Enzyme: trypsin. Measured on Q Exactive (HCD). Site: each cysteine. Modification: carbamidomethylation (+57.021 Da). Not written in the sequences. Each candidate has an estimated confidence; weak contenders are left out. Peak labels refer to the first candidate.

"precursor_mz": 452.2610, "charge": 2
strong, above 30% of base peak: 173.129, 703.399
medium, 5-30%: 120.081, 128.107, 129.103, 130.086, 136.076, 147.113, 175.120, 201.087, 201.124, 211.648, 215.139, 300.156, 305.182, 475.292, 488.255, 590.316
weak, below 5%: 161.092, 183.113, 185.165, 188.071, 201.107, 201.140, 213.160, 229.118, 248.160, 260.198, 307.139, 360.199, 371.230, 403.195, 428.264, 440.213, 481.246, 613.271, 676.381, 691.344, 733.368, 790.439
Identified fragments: 147.113 = y1+ +K | 305.182 = y3+ +SA | 475.292 = y5+ +AV | 590.316 = y6+ +D | 703.399 = y7+ +L | 201.124 = b2+ +TV | 129.103 = y1-H2O+ | 130.086 = y1-NH3+ | 183.113 = b2-H2O+ | 173.129 = a2+ | 185.165 = internal-VL-CO | 213.160 = internal-VL | 229.118 = internal-LD | 300.156 = internal-LDA
Putative peptide: TVLDAVSAK
Probability correct: 0.99
Mods: none
Formula: C39H70N10O14
Precursor mass error: +0.2 ppm
Explained intensity: 75%
Residues the ladder does not order: T1-V2, A5-V6, S7-A8